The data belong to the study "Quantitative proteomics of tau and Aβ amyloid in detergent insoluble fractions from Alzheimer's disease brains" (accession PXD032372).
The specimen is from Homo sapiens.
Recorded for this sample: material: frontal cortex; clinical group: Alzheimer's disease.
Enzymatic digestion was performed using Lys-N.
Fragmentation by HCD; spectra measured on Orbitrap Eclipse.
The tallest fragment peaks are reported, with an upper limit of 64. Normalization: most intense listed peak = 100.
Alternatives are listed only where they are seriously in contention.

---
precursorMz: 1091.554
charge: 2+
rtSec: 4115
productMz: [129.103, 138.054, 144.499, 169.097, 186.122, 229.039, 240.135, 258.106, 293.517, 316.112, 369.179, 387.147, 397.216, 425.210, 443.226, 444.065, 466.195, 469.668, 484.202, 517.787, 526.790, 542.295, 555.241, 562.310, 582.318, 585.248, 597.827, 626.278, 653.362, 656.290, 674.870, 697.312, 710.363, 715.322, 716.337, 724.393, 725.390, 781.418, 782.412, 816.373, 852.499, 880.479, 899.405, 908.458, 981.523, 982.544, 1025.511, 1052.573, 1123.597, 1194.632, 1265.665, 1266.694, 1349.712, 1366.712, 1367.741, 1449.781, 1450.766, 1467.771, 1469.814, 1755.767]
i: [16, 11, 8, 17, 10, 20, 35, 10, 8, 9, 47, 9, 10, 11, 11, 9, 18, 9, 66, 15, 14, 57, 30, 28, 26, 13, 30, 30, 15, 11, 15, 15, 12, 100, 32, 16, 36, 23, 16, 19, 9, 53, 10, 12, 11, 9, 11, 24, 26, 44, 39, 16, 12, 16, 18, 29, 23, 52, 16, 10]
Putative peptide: KQADVPAAVTAAAATTPAAEDAAA (confidence 90%)
Explained intensity: 65%; Bonds covered: 11 of 23; Protein match: Neuromodulin (GAP43, P17677); Neutral mass: 2181.093 Da
Peak assignments: {"169.097": "internal PA", "240.135": "b2-NH3", "258.106": "internal DAA", "316.112": "internal AED", "387.147": "internal AAED", "425.210": "b4-H2O", "443.226": "b4", "484.202": "internal PAAED", "542.295": "b5", "555.241": "internal PAAEDA", "562.310": "b12 2+", "597.827": "b13 2+", "674.870": "b15-H2O 2+", "697.312": "y8-H2O", "715.322": "y8", "725.390": "b16-H2O 2+", "781.418": "b8", "816.373": "y9", "880.479": "b9", "899.405": "y10-H2O", "981.523": "b10", "1052.573": "b11", "1123.597": "b12", "1194.632": "b13", "1265.665": "b14", "1349.712": "b15-NH3", "1366.712": "b15", "1449.781": "b16-H2O", "1450.766": "b16-NH3", "1467.771": "b16"}